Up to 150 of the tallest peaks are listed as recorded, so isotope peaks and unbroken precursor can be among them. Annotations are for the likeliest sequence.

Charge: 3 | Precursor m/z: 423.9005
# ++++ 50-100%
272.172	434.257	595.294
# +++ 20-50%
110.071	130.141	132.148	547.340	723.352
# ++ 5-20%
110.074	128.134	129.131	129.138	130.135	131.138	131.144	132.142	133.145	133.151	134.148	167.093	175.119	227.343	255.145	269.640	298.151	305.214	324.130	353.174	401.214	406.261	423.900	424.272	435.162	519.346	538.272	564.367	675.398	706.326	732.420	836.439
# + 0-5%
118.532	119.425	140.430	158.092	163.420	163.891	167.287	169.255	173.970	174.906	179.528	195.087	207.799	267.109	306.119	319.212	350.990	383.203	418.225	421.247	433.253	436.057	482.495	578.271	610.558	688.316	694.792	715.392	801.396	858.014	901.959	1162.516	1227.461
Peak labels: 175.119 y(1), 272.172 y(2), 401.214 y(3), 538.272 y(4), 269.640 y(4)^2, 595.294 y(5), 298.151 y(5)^2, 723.352 y(6), 836.439 y(7), 434.257 b(1), 547.340 b(2), 675.398 b(3), 732.420 b(4), 158.092 y(1)-NH3, 255.145 y(2)-NH3, 383.203 y(3)-H2O, 578.271 y(5)-NH3, 706.326 y(6)-NH3, 353.174 y(6)-H2O^2, 715.392 b(4)-NH3, 406.261 a(1), 519.346 a(2), 418.225 prec-NH3^3, 423.900 prec^3, 167.093 internal GH-CO, 195.087 internal GH, 267.109 internal HE, 306.119 internal GHE-H2O, 324.130 internal GHE, 110.071 imm(H), 305.214 intact tag, 128.134 reporter, 129.131 reporter, 129.138 reporter, 130.135 reporter, 130.141 reporter, 131.138 reporter, 131.144 reporter, 132.142 reporter, 132.148 reporter, 133.145 reporter, 133.151 reporter, 134.148 reporter
Interpretation: [TMTpro]-EIQGHEPR - 99%
PTMs: a TMTpro tag on the N-terminus
Precursor error: -0.1 ppm
Explained intensity: 87%
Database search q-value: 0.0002
Residues the ladder does not order: none

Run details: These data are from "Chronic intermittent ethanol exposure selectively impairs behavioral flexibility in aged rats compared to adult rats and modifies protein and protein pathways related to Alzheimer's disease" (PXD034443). The sample comes from Rattus norvegicus. Protein cleavage by trypsin. Instrument: Q Exactive HF.